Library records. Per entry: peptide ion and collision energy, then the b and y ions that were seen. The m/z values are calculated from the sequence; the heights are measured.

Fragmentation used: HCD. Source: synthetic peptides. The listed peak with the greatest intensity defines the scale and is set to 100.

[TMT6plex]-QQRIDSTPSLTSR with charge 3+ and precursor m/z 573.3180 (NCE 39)
175.119: 24 = y1
262.151: 4 = y2
321.698: 20 = b3^2+
330.687: 11 = y6^2+
358.229: 12 = b1
363.199: 5 = y3
378.240: 2 = b4^2+
381.211: 3 = y7^2+
435.753: 100 = b5^2+
476.283: 6 = y4
479.269: 8 = b6^2+
486.287: 8 = b2
529.793: 14 = b7^2+
563.315: 20 = y5
616.833: 2 = y11^2+
621.836: 36 = b9^2+
660.367: 46 = y6
678.378: 11 = b10^2+
680.863: 3 = y12^2+
728.901: 6 = b11^2+
761.415: 7 = y7
772.418: 8 = b12^2+
848.447: 35 = y8
870.500: 2 = b5
963.474: 6 = y9
1058.579: 1 = b7
1076.558: 3 = y10
1242.664: 1 = b9

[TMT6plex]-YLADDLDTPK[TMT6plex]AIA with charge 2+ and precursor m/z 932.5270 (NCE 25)
393.234: 13 = b1
506.318: 11 = b2
577.355: 9 = b3
692.382: 30 = b4
728.487: 20 = y5
795.943: 19 = b10^2+
807.409: 24 = b5
829.534: 45 = y6
831.461: 38 = b11^2+
888.003: 100 = b12^2+
920.493: 7 = b6
944.561: 6 = y7
1035.520: 45 = b7
1057.646: 24 = y8
1136.567: 10 = b8
1172.672: 18 = y9
1287.699: 8 = y10
1358.736: 8 = y11
1471.821: 7 = y12

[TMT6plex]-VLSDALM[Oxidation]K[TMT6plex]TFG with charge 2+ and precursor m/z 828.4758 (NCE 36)
329.239: 100 = b1
442.323: 54 = b2
529.355: 15 = b3
644.382: 85 = b4
666.902: 8 = b8^2+
681.413: 31 = y4
715.419: 38 = b5
717.426: 15 = b9^2+
1012.570: 8 = y7
1433.844: 15 = b9

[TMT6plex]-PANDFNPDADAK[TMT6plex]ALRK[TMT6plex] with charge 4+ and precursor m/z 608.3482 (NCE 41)
323.234: 1 = y3^2+
327.223: 2 = b1
358.753: 2 = y4^2+
376.276: 21 = y1
382.269: 39 = y6^3+
398.260: 26 = b2
420.612: 1 = y7^3+
444.291: 34 = y8^3+
482.633: 1 = y9^3+
512.303: 25 = b3
514.984: 27 = y10^3+
537.382: 1 = y5^2+
552.998: 3 = y11^3+
572.900: 27 = y6^2+
602.021: 2 = y12^3+
627.330: 100 = b4
630.414: 5 = y7^2+
665.932: 23 = y8^2+
716.498: 1 = y4
723.446: 8 = y9^2+
771.972: 31 = y10^2+
774.398: 13 = b5
828.994: 4 = y11^2+
888.441: 9 = b6
902.528: 1 = y12^2+
1052.581: 1 = y15^2+
1100.521: 2 = b8

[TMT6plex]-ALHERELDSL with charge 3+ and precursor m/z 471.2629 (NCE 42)
110.071: 100 = imm H
132.102: 63 = y1
219.134: 20 = y2
276.179: 23 = b3^2+
301.207: 79 = b1
340.700: 14 = b4^2+
414.291: 80 = b2
418.751: 37 = b5^2+
483.272: 35 = b6^2+
539.814: 13 = b7^2+
551.350: 17 = b3
556.291: 1 = y9^2+
597.327: 64 = b8^2+
640.843: 2 = b9^2+
680.393: 10 = b4
732.389: 2 = y6
861.431: 2 = y7
965.537: 3 = b6

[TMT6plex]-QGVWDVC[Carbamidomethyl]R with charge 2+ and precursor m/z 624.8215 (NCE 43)
175.119: 90 = y1
335.150: 19 = y2
358.229: 43 = b1
415.250: 57 = b2
434.218: 100 = y3
514.319: 50 = b3
549.245: 7 = y4
700.398: 8 = b4
735.324: 5 = y5
815.425: 48 = b5
834.393: 2 = y6
891.414: 8 = y7
914.493: 2 = b6